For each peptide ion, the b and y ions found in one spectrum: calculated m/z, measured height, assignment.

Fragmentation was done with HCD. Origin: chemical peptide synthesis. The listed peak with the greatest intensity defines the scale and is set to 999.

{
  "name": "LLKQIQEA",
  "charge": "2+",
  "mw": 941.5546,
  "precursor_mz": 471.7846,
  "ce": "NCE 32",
  "peakList": [[219.098,141,"y2"],[227.175,353,"b2"],[347.156,71,"y3"],[362.739,82,"b6 2+"],[483.329,635,"b4"],[596.413,341,"b5"],[716.394,999,"y6"],[724.472,153,"b6"],[829.478,188,"y7"]]
}

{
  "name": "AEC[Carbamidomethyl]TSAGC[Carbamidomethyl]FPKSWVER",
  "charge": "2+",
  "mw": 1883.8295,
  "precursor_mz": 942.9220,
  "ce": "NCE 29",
  "peakList": [[175.119,285,"y1"],[201.087,143,"b2"],[304.162,143,"y2"],[361.118,214,"b3"],[403.230,143,"y3"],[589.309,143,"y4"],[633.308,143,"y10 2+"],[668.827,143,"y11 2+"],[676.341,285,"y5"],[712.343,214,"y12 2+"],[762.867,143,"y13 2+"],[804.436,143,"y6"],[842.882,500,"y14 2+"],[901.489,999,"y7"],[907.403,143,"y15 2+"],[984.355,71,"b9"],[1048.557,428,"y8"],[1208.588,214,"y9"],[1265.609,714,"y10"],[1336.647,357,"y11"],[1423.679,428,"y12"],[1524.726,143,"y13"]]
}

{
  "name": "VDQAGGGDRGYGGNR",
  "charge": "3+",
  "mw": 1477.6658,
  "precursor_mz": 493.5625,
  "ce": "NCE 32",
  "peakList": [[175.119,50,"y1"],[215.103,120,"b2"],[343.161,110,"b3"],[390.199,220,"y7 2+"],[403.205,50,"y4"],[414.198,20,"b4"],[447.712,80,"y8 2+"],[476.223,100,"y9 2+"],[504.734,140,"y10 2+"],[533.245,999,"y11 2+"],[568.763,749,"y12 2+"],[623.290,70,"y6"],[632.792,340,"y13 2+"],[690.306,470,"y14 2+"]]
}

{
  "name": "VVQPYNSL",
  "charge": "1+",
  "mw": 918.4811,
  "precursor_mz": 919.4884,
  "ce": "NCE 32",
  "peakList": [[199.144,120,"b2"],[219.134,40,"y2"],[327.203,200,"b3"],[333.177,170,"y3"],[424.255,30,"b4"],[496.240,60,"y4"],[587.319,20,"b5"],[593.293,999,"y5"],[721.352,60,"y6"]]
}

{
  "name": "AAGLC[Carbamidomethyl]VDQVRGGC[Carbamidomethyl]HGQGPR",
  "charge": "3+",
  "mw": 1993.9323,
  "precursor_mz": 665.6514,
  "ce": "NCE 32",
  "peakList": [[143.081,90,"b2"],[175.119,40,"y1"],[200.103,160,"b3"],[313.187,30,"b4"],[473.218,10,"b5"],[514.273,30,"y5"],[541.257,40,"y10 2+"],[590.791,40,"y11 2+"],[651.332,20,"y6"],[654.821,170,"y12 2+"],[712.334,300,"y13 2+"],[761.868,410,"y14 2+"],[833.880,50,"b16 2+"],[841.884,999,"y15 2+"],[898.426,80,"y16 2+"],[925.406,20,"y9"],[926.936,430,"y17 2+"],[962.455,30,"y18 2+"]]
}

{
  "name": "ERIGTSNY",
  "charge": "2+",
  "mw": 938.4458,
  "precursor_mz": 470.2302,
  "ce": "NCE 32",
  "peakList": [[182.081,859,"y1"],[286.151,240,"b2"],[296.124,120,"y2"],[399.235,60,"b3"],[456.257,220,"b4"],[557.304,420,"b5"],[644.336,480,"b6"],[758.379,999,"b7"]]
}

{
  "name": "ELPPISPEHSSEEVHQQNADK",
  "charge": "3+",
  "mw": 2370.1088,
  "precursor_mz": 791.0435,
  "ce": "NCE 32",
  "peakList": [[147.113,219,"y1"],[243.134,187,"b2"],[420.702,250,"y7 2+"],[447.220,156,"y4"],[470.236,187,"y8 2+"],[575.278,94,"y5"],[686.310,219,"y12 2+"],[703.337,219,"y6"],[754.840,219,"y13 2+"],[840.396,406,"y7"],[867.888,843,"y15 2+"],[911.404,624,"y16 2+"],[939.464,187,"y8"],[967.946,156,"y17 2+"],[1016.472,999,"y18 2+"],[1064.998,593,"y19 2+"],[1068.507,125,"y9"],[1284.582,125,"y11"],[1371.614,125,"y12"]]
}